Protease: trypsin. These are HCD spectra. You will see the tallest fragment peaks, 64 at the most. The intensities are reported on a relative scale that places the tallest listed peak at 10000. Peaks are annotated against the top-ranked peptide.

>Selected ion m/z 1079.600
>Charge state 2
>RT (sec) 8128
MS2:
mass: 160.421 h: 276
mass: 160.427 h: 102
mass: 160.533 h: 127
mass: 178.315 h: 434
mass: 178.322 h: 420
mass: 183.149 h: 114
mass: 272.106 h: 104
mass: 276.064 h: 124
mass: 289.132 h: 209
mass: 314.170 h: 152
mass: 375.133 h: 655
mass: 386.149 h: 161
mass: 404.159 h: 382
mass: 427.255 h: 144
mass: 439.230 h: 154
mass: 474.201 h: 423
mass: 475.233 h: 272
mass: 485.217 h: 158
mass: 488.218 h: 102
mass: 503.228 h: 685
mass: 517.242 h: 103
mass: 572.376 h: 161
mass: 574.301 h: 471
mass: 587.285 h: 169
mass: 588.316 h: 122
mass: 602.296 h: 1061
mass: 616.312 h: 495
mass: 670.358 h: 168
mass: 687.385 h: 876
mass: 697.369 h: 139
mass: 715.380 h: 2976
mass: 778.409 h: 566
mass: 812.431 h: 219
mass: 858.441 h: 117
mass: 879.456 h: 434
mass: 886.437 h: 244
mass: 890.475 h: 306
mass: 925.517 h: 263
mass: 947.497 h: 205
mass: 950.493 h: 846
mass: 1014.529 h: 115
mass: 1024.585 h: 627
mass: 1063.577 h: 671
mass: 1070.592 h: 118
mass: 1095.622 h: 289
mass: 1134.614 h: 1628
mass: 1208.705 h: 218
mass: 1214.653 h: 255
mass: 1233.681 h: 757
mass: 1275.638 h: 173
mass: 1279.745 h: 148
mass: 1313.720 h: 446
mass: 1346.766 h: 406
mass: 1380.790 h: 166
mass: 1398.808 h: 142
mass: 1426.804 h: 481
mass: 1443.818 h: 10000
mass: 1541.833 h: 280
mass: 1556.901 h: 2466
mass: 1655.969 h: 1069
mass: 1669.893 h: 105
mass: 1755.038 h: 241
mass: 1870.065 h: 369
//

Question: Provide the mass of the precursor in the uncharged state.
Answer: It comes to 2157.185 Da, via (m/z − 1.00728) × 2.

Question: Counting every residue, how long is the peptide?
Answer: 19 amino acid residues.

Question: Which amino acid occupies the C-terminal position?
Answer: Arginine, written R.

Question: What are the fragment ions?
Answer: [(1443.82, "y13"), (715.38, "b6"), (1556.90, "y14"), (1134.61, "y10"), (1655.97, "y15"), (602.30, "b5"), (687.39, "a6"), (950.49, "y8"), (1233.68, "y11"), (503.23, "b4"), (1063.58, "y9"), (375.13, "internal C[+57.0215]DV"), (1024.59, "b9"), (778.41, "y6"), (1426.80, "y13-NH3"), (574.30, "a5"), (879.46, "y7"), (474.20, "internal C[+57.0215]DVV"), (1346.77, "y12"), (404.16, "b3"), (1870.07, "y17"), (1095.62, "b10"), (475.23, "a4"), (925.52, "b8"), (1755.04, "y16"), (812.43, "b7"), (1208.71, "b11"), (289.13, "b2"), (1380.79, "b13"), (386.15, "b3-H2O"), (485.22, "b4-H2O"), (439.23, "y3"), (314.17, "internal DVV"), (1279.75, "b12"), (427.26, "internal DVVL"), (697.37, "b6-H2O"), (276.06, "internal C[+57.0215]D"), (1070.59, "prec-H2O(2+)"), (272.11, "b2-NH3")]

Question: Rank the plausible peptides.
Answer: {"KC[+57.0215]DVVLPLVAIATPIEYTR": "99%"}

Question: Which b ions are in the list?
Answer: b2, b3, b4, b5, b6, b7, b8, b9, b10, b11, b12 and b13.

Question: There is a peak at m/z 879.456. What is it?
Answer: For m/z 879.456, the assignment is y7: the last 7 residues (TPIEYTR), charge 1+.

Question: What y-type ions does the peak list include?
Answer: y3, y6, y7, y8, y9, y10, y11, y12, y13, y14, y15, y16 and y17.

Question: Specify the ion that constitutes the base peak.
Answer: m/z 1443.818, ion y13, the last 13 residues (PLVAIATPIEYTR), charge 1+.